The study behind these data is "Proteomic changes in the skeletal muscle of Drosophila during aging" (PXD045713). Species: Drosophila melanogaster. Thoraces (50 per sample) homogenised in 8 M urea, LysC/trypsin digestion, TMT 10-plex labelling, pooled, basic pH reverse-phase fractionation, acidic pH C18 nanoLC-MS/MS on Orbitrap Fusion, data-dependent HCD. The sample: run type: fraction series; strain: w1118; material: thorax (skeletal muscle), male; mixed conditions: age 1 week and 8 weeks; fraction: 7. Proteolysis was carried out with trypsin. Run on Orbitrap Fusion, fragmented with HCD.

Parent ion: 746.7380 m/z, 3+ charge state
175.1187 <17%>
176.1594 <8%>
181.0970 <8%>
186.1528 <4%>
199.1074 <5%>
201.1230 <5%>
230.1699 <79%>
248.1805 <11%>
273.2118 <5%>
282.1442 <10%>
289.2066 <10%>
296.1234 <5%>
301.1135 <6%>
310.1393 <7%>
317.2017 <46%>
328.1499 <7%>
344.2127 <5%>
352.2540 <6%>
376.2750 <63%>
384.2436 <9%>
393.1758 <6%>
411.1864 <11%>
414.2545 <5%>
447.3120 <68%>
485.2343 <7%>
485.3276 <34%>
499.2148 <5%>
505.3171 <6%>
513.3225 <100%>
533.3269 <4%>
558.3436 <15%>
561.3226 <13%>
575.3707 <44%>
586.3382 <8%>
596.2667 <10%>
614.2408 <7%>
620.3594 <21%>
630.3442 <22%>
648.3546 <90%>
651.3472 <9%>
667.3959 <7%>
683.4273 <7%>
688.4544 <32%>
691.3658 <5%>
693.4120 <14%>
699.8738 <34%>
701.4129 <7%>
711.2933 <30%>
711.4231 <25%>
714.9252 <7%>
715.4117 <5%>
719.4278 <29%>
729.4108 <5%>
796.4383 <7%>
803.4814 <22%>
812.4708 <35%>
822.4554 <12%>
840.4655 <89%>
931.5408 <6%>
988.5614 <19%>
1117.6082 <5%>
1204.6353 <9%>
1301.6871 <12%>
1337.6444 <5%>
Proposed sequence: [TMT6plex]-SPVPTEPPSEGQDLQAK[TMT6plex], probability 0.99
Chemical formula: C92[13C]8H162N22[15N]2O33
Theoretical neutral mass: 2237.1945 Da
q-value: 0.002
Fragment annotation: int(PT-H2O) at 181.10, int(PT) at 199.11, whole tag at 230.17, int(PPS) at 282.14, a_1 at 289.21, int(GQD) at 301.11, int(PTE-H2O) at 310.14, b_1 at 317.20, int(PTE) at 328.15, y_1 at 376.28, int(EPPS) at 411.19, b_2 at 414.25, y_2 at 447.31, int(QDLQ) at 485.23, a_3 at 485.33, int(PSEGQ) at 499.21, b_3 at 513.32, y_3-NH3 at 558.34, y_3 at 575.37, int(PPSEGQ) at 596.27, int(PSEGQD) at 614.24, y_10^2 at 651.35, a_5 at 683.43, y_4 at 688.45, y_11-NH3^2 at 691.37, b_5-H2O at 693.41, y_11^2 at 699.87, b_5 at 711.42, y_5 at 803.48, a_6 at 812.47, b_6-H2O at 822.46, b_6 at 840.47, y_6 at 931.54, y_7 at 988.56, y_8 at 1117.61, y_9 at 1204.64, y_10 at 1301.69